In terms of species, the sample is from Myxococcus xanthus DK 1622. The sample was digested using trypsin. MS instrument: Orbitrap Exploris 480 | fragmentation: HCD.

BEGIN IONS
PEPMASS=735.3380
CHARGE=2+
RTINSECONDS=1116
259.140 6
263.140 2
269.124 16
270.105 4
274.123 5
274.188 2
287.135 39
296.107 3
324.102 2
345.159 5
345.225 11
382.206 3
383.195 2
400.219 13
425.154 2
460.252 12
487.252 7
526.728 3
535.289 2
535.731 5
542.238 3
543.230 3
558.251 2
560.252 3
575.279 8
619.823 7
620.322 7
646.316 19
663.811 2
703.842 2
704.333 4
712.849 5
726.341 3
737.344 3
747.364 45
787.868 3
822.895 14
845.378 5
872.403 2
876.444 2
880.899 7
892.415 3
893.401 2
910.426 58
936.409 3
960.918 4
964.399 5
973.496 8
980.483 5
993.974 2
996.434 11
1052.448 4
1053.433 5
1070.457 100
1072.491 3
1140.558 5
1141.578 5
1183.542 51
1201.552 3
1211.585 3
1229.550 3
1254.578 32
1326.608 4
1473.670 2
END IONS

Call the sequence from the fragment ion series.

The precursor, m/z 735.3380 with charge state 2+, has neutral mass 1468.661 Da.

Beginning at water plus a proton (19.018), read the y ions from the C-terminus:
y2 274.188: +255.170 = perhaps R + V (order unknown)
y3 345.225: +71.037 = A
y4 460.252: +115.027 = D
y5 575.279: +115.027 = D
y6 646.316: +71.037 = A
y7 747.364: +101.048 = T
y8 910.426: +163.062 = Y
y9 1070.457: +160.031 = C(+57.02)
y10 1183.542: +113.085 = L/I
y11 1254.578: +71.036 = A
How far from the last y ion to MH+? 215.09 = perhaps N + T, or Q + S (order unknown)

From a start of one proton (1.007), the b ions read from the N-terminal end:
b? 287.135: +286.128 = a stretch of undetermined residues
b? 400.219: +113.084 = L/I
b? 560.252: +160.033 = C(+57.02)

Combined: [215.09]ALC(cam)YTADDA[255.170]. These steps give only the mass of each gap. Any L could be I.

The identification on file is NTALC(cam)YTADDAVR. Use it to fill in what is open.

- NT: calculated 215.091, observed 215.09
- VR: calculated 255.170, observed 255.170
Peptide mass: 1468.662 Da (calculated).

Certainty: firm, 99%
Assignments:
ion	m/z
a3	259.140
b3-H2O	269.124
internal LC(cam)	274.123
y2	274.188
b3	287.135
internal C(cam)Y-CO	296.107
internal C(cam)Y	324.102
internal ALC(cam)	345.159
y3	345.225
b4-H2O	382.206
b4-NH3	383.195
b4	400.219
y4	460.252
y9-H2O++	526.728
y9++	535.731
b5-H2O	542.238
y5-NH3	558.251
b5	560.252
y5	575.279
y6	646.316
precursor-H2O++	726.341
y7	747.364
y8-H2O	892.415
y8-NH3	893.401
y8	910.426
y9-H2O	1052.448
y9-NH3	1053.433
y9	1070.457
y10	1183.542
y11	1254.578